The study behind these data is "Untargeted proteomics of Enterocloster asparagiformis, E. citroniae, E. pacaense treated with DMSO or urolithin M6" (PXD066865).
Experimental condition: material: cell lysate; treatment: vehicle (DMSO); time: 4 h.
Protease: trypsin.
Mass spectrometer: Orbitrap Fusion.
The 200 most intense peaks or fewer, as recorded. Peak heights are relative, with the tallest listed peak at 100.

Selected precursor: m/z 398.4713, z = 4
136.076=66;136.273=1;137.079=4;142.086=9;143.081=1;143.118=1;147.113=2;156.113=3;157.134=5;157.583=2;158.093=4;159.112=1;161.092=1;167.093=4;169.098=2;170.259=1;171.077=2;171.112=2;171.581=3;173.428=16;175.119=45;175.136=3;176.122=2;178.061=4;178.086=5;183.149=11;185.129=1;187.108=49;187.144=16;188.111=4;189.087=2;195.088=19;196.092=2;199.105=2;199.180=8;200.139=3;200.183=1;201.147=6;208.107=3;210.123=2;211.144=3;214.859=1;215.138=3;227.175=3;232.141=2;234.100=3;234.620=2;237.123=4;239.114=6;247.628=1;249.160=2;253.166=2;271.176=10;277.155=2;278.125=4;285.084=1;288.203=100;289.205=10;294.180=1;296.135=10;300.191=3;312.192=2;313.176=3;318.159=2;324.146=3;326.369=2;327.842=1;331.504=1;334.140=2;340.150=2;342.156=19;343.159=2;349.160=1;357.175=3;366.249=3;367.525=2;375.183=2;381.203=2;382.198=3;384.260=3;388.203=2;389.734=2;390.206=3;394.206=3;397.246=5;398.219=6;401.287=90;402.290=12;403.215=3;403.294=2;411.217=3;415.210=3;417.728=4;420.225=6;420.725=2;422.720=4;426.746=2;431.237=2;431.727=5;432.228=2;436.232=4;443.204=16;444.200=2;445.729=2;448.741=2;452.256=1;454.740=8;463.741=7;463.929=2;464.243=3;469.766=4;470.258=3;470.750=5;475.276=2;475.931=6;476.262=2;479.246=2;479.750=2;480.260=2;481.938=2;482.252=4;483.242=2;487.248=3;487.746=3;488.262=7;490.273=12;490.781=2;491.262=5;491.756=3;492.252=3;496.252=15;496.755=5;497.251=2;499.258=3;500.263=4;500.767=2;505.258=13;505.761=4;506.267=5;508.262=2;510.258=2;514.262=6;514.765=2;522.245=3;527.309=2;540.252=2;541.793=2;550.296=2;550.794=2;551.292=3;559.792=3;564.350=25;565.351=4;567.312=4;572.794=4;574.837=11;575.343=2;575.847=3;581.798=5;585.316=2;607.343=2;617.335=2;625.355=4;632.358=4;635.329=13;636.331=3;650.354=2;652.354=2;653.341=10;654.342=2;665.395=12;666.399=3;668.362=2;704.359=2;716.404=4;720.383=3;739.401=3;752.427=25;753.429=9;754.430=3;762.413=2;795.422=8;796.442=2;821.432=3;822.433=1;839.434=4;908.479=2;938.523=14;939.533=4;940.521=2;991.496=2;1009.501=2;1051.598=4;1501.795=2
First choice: FGHTPIK(cm)STYLIR - 75%
Labelled peaks: {"175.119": "y(1)", "288.203": "y(2)", "401.287": "y(3)", "201.147": "y(3)++", "564.350": "y(4)", "665.395": "y(5)", "752.427": "y(6)", "938.523": "y(7)", "469.766": "y(7)++", "1051.598": "y(8)", "574.837": "y(9)++", "625.355": "y(10)++", "481.938": "y(12)+++", "342.156": "b(3)", "171.581": "b(3)++", "443.204": "b(4)", "540.252": "b(5)", "653.341": "b(6)", "839.434": "b(7)", "420.225": "b(7)++", "463.741": "b(8)++", "514.262": "b(9)++", "158.093": "y(1)-NH3", "271.176": "y(2)-NH3", "384.260": "y(3)-NH3", "324.146": "b(3)-H2O", "522.245": "b(5)-H2O", "635.329": "b(6)-H2O", "821.432": "b(7)-H2O", "411.217": "b(7)-H2O++", "454.740": "b(8)-H2O++", "1009.501": "b(9)-H2O", "505.258": "b(9)-H2O++", "415.210": "a(4)", "161.092": "int. ST-CO", "167.093": "int. GH-CO", "171.077": "int. ST-H2O", "171.112": "int. TP-CO", "183.149": "int. PI-CO", "189.087": "int. ST", "195.088": "int. GH", "199.105": "int. TP", "199.180": "int. LI-CO", "211.144": "int. PI", "227.175": "int. LI", "239.114": "int. HT", "249.160": "int. YL-CO", "277.155": "int. YL", "278.125": "int. GHT-H2O", "294.180": "int. TPI-H2O", "296.135": "int. GHT", "300.191": "int. IK(cm)", "312.192": "int. TPI", "397.246": "int. PIK(cm)", "136.076": "imm(Y)", "137.079": "imm(Y) M+1", "176.122": "y(1) M+1", "196.092": "int. GH M+1", "200.183": "int. LI-CO M+1", "289.205": "y(2) M+1", "343.159": "b(3) M+1", "402.290": "y(3) M+1", "403.294": "y(3) M+2", "420.725": "b(7)++ M+1", "464.243": "b(8)++ M+1", "505.761": "b(9)-H2O++ M+1", "514.765": "b(9)++ M+1", "565.351": "y(4) M+1", "575.343": "y(9)++ M+1", "575.847": "y(9)++ M+2", "636.331": "b(6)-H2O M+1", "654.342": "b(6) M+1", "666.399": "y(5) M+1", "753.429": "y(6) M+1", "754.430": "y(6) M+2", "822.433": "b(7)-H2O M+1", "939.533": "y(7) M+1"}